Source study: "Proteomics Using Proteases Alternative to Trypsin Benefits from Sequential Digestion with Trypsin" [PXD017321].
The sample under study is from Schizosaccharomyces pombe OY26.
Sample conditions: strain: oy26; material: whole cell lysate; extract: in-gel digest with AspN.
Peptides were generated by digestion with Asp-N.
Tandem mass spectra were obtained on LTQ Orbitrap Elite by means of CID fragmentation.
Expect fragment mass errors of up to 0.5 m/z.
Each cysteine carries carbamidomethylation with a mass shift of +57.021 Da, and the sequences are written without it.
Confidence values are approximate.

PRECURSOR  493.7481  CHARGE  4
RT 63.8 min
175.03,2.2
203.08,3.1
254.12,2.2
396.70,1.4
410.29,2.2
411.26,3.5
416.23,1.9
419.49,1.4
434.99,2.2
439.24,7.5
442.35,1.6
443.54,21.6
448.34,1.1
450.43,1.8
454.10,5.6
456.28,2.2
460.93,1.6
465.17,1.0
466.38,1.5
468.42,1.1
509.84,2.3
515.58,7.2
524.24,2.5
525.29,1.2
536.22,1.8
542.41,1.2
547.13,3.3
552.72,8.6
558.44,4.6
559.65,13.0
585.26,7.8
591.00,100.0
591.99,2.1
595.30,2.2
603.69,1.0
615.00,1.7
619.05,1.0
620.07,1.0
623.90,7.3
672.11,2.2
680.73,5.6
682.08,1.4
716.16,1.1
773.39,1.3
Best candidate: DSPELANQCGLSRKHIF
Posterior probability: 99%
Mods: only the fixed ones
Calculated mass: 1970.9632 Da
Precursor error: +0.0 ppm
Intensity explained: 54%
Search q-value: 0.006
Peaks accounted for: {"a2": 175.03, "b2": 203.08, "b4-18": 411.26, "b5-18": 524.24, "y14-18^3 or y14-17^3": 552.72, "y9^2": 559.65, "y15^3": 591.00, "b6-18": 595.30}